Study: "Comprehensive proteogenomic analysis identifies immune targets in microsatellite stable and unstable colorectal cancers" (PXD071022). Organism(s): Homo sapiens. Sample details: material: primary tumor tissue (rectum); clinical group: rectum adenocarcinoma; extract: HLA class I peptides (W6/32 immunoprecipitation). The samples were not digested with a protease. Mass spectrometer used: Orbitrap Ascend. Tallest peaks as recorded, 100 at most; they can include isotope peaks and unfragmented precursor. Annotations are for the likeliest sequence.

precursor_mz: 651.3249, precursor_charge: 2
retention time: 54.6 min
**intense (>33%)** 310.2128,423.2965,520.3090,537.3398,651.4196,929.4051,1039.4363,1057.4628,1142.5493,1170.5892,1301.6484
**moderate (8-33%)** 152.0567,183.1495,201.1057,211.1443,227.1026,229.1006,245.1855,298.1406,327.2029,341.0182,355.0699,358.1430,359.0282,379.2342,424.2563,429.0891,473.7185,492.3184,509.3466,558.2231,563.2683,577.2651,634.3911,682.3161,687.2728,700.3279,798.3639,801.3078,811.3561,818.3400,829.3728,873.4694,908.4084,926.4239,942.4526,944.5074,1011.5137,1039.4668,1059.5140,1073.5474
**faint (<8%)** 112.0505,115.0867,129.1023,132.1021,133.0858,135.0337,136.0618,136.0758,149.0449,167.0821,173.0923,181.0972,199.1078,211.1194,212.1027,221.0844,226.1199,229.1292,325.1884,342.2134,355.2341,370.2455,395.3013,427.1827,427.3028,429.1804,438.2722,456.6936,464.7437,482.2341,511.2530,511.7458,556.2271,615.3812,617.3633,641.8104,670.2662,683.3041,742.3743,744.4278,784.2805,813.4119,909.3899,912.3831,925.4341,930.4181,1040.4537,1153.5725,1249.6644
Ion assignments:
ion	m/z
y1	132.10
a2	201.11
b2	229.10
y2	245.19
int(PEA)	298.14
y3-H2O	355.23
b3	358.14
int(KQI)	370.25
int(PEAE)	427.18
b4	429.18
b8-NH3++	456.69
int(PEAEE)	556.23
b5	558.22
b10-NH3++	577.27
y5	615.38
int(PEAEEN)	670.27
y6	744.43
b7-NH3	784.28
b7	801.31
y7	873.47
b8-NH3	912.38
b8	929.41
y8	944.51
b9	1057.46
y9	1073.55
y10-NH3	1153.57
parent	1301.65
Sequences that fit:
* MPEAEENKQII: 99%
Modifications: none; Intensity explained: 28%; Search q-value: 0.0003; Organism: Homo sapiens; Residues the ladder does not order: M1-P2